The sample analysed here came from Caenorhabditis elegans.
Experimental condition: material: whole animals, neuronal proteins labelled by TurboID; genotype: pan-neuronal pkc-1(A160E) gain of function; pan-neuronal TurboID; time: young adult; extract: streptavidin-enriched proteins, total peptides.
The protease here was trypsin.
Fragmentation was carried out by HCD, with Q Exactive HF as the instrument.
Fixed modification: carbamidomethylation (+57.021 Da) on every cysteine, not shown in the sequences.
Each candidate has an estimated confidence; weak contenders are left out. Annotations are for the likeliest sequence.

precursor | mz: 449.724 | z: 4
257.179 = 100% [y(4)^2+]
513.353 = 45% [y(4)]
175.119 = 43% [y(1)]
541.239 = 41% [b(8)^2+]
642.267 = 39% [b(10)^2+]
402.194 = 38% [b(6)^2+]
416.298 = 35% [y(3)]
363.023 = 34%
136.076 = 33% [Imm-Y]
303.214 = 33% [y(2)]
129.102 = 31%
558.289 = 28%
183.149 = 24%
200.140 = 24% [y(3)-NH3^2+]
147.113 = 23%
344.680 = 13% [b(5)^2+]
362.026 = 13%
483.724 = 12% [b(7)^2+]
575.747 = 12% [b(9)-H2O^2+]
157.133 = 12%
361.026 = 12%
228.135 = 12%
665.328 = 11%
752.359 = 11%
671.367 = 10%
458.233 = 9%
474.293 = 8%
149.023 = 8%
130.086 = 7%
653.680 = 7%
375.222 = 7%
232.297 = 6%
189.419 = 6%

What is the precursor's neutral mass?
1794.867 Da, obtained as 4 × (m/z − 1.00728).

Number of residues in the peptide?
It has 14 residues.

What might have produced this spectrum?
RRPYDDYDSDPIKR, probability 99%

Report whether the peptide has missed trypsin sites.
Missed sites: 2, after R1 and K13.

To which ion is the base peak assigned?
m/z 257.179 is assigned as y(4)^2+, that is, the last 4 residues (PIKR), charge 2+.